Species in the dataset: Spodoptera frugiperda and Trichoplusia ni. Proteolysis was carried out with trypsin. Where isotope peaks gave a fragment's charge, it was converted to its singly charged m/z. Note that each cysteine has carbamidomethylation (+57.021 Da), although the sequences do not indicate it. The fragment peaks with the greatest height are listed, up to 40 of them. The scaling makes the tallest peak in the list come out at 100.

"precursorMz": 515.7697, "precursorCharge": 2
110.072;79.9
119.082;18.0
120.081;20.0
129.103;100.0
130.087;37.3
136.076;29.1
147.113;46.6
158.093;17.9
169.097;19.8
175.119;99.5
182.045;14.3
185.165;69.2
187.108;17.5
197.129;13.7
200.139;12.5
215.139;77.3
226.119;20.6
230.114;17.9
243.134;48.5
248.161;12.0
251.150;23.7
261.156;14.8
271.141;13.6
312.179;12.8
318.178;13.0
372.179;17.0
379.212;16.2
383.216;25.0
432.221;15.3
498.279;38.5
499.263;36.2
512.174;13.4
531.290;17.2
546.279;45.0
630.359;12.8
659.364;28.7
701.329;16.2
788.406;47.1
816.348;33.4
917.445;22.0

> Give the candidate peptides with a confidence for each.
LEELYAHR
P(correct): 99%

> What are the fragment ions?
175.119	y1
312.179	y2
383.216	y3
546.279	y4
659.364	y5
788.406	y6
917.445	y7
243.134	b2
372.179	b3
158.093	y1-NH3
215.139	a2
110.072	immonium H
136.076	immonium Y